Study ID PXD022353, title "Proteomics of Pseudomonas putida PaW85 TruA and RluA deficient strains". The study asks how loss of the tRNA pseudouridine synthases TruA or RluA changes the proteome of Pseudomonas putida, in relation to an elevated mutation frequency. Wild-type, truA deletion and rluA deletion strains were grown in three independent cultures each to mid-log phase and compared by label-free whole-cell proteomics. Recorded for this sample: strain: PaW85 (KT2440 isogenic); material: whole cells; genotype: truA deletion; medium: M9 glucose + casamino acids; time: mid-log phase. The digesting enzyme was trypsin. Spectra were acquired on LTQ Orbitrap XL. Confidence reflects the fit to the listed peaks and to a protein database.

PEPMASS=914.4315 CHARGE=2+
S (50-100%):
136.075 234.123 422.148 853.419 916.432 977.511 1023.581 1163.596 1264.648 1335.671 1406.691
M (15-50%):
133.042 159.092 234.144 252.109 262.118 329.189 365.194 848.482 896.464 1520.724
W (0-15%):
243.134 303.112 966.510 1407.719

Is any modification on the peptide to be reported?
Yes, modified as follows: carbamidomethylation on C3.

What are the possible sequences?
NFC[Carbamidomethyl]AATWETTIDALSK (secure, 99%)

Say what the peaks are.
133.04 imm C(cam)
159.09 imm W
234.12 a2
234.14 y2
262.12 b2
303.11 internal-C[Carbamidomethyl]AA
422.15 b3
848.48 y8
977.51 y9
1163.60 y10
1264.65 y11
1335.67 y12
1406.69 y13

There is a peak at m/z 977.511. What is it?
The annotation at m/z 977.511 is y9, which stands for the last 9 residues (ETTIDALSK), charge 1+.

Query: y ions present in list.
y2, y8, y9, y10, y11, y12 and y13.

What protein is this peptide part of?
Hydrolase, alpha/beta fold family (PP_2201, Q88KT8), residues 75 to 90.